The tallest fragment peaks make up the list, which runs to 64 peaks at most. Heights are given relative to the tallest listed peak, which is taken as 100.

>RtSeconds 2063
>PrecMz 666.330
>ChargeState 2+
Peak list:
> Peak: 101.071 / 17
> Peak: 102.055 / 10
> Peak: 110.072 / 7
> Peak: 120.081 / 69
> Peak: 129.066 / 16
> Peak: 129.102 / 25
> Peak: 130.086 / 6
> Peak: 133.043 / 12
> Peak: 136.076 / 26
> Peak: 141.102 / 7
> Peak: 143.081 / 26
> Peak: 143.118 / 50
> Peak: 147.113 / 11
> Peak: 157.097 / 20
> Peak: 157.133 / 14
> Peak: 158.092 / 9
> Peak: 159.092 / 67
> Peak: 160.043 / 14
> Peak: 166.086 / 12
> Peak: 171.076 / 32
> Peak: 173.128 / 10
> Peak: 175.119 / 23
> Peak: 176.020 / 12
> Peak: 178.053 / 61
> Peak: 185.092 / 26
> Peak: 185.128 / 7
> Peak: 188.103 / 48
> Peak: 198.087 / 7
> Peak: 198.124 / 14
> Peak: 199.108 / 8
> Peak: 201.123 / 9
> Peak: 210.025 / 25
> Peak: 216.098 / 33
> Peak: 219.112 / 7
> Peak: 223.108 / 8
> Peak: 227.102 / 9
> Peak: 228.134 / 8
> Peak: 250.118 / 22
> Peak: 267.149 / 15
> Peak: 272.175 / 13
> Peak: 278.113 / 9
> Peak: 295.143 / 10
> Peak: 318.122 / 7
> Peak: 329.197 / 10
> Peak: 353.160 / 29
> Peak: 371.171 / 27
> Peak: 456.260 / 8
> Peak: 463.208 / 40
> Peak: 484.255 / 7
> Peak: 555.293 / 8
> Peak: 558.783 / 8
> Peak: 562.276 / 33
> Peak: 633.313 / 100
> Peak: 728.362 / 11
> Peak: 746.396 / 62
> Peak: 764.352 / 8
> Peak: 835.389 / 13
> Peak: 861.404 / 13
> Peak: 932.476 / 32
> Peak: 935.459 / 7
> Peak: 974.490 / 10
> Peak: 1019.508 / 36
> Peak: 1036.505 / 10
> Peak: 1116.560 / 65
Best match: NTPSWIAVGAC(cam)R, confident, 99%
Calculated monoisotopic mass: 1330.6452 Da
Explained intensity: 58%
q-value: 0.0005
Precursor neutral mass: 1330.645 Da
Matched peaks:
101.071	int. GA-CO
129.066	int. GA
129.102	int. VG-CO
133.043	imm. C(cam)
157.097	int. VG
157.133	int. IA-CO
158.092	y_1-NH3+
159.092	imm. W
175.119	y_1+
185.092	int. PS
185.128	int. IA
188.103	a_2+
198.087	b_2-H2O+
199.108	int. TP
216.098	b_2+
228.134	int. AVG
295.143	b_3-H2O+
318.122	y_2-NH3+
353.160	int. PSW-H2O
371.171	int. PSW
463.208	y_4+
484.255	int. PSWI
555.293	int. PSWIA
558.783	y_10++
562.276	y_5+
633.313	y_6+
746.396	y_7+
932.476	y_8+
1019.508	y_9+
1116.560	y_10+

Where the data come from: The sample was prepared from Macrostomum lignano. Sample conditions: strain: DV1; material: adhesive footprints. Protease for the digest: trypsin. Spectra were recorded on Q Exactive using HCD fragmentation.